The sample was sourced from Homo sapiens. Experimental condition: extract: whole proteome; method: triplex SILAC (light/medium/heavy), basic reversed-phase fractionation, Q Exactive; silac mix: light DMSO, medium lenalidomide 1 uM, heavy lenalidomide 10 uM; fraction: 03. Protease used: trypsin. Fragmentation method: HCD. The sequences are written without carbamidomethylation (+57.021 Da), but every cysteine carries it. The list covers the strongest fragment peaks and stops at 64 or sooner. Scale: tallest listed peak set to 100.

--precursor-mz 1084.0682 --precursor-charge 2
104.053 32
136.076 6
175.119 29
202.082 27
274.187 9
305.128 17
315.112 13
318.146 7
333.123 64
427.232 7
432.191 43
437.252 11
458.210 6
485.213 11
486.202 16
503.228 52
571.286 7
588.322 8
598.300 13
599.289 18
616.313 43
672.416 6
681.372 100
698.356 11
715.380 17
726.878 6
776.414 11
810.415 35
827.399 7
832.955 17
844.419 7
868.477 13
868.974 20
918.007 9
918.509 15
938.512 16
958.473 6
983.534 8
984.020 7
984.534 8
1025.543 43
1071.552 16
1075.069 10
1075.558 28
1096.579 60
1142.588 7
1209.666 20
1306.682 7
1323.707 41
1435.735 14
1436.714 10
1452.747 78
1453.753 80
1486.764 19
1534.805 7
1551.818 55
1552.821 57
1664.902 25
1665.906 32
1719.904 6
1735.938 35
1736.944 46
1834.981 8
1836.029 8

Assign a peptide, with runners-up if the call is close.
NSMVALVENLASKEPFYVR - 99%

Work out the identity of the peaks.
imm. M 104.053
imm. Y 136.076
y1 175.119
b2 202.082
y2 274.187
a3 305.128
b3-H2O 315.112
SMV internal 318.146
b3 333.123
b4 432.191
y3 437.252
b5-H2O 485.213
b5-NH3 486.202
b5 503.228
b6-H2O 598.300
b6-NH3 599.289
b6 616.313
y5 681.372
b7-NH3 698.356
b7 715.380
y12²⁺ 726.878
y13²⁺ 776.414
y6 810.415
b8-NH3 827.399
y14²⁺ 832.955
b8 844.419
y15²⁺ 868.477
y15²⁺ isotope 868.974
y16²⁺ 918.007
y16²⁺ isotope 918.509
y7 938.512
b9 958.473
y17²⁺ 983.534
y8 1025.543
b10 1071.552
p-H2O²⁺ 1075.069
p-NH3²⁺ 1075.558
y9 1096.579
b11 1142.588
y10 1209.666
y11-NH3 1306.682
y11 1323.707
y12 1452.747
y12 isotope 1453.753
b14 1486.764
y13 1551.818
y13 isotope 1552.821
y14 1664.902
y14 isotope 1665.906
y15 1735.938
y15 isotope 1736.944

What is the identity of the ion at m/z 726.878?
The signal at m/z 726.878 is annotated y12²⁺: the last 12 residues (ENLASKEPFYVR), charge 2+.

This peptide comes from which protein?
Unconventional myosin-Ig (MYO1G, B0I1T2), residues 582 to 600.